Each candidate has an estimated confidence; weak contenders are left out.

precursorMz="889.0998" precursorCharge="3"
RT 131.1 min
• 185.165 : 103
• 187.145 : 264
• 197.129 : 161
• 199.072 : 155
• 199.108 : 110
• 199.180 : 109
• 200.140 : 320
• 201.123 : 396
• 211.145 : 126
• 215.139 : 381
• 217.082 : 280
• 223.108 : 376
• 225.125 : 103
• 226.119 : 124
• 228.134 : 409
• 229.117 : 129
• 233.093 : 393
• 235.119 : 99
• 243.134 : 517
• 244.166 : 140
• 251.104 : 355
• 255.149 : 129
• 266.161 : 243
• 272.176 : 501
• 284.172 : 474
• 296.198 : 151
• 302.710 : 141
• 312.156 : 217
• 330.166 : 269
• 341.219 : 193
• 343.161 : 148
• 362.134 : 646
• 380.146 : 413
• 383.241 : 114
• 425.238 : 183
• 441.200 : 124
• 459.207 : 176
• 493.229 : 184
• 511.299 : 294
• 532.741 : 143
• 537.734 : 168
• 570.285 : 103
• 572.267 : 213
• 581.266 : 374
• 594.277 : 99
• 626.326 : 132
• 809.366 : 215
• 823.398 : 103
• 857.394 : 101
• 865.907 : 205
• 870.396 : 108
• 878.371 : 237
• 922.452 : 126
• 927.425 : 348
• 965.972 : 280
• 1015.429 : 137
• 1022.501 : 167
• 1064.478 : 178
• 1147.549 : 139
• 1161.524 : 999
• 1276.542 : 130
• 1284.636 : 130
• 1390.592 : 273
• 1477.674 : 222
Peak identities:
199.072: internal SE-H2O
200.140: internal LN-CO
201.123: internal LS
215.139: internal EL-CO
217.082: internal SE
223.108: a2
225.125: internal EL-H2O
228.134: internal LN
233.093: b2-H2O
235.119: internal PH
243.134: internal EL
251.104: b2
266.161: y2-H2O
284.172: y2
312.156: internal SEL-H2O
330.166: internal SEL
341.219: internal ILN
343.161: internal IND
362.134: b3-H2O
380.146: b3
383.241: y3
459.207: internal SELE
493.229: b4
511.299: y5
532.741: y10^2
572.267: y11-H2O^2
581.266: y11^2
626.326: y6
809.366: y15^2
857.394: y16-NH3^2
865.907: y16^2
870.396: y8
922.452: y17^2
927.425: y9
965.972: y18^2
1022.501: y19^2
1064.478: y10
1161.524: y11
1276.542: y12
1390.592: y13
Assignment: YSELELSILNINDPHGEDDGAVHK
Est. probability: 99%
Elemental formula: C115H177N31O42
Share of listed intensity explained: 74%
Cleavages seen: 18 of 23
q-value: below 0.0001
Protein's organism: Caenorhabditis elegans
Residues the ladder does not order: Y1-S2, N10-I11, E17-D18, G20-A21, H23-K24

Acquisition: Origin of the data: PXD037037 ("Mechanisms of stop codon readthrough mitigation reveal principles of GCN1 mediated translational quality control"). Species listed for the study: Caenorhabditis elegans and Homo sapiens. The digesting enzyme was trypsin. Instrument = Q Exactive HF; fragmentation = HCD.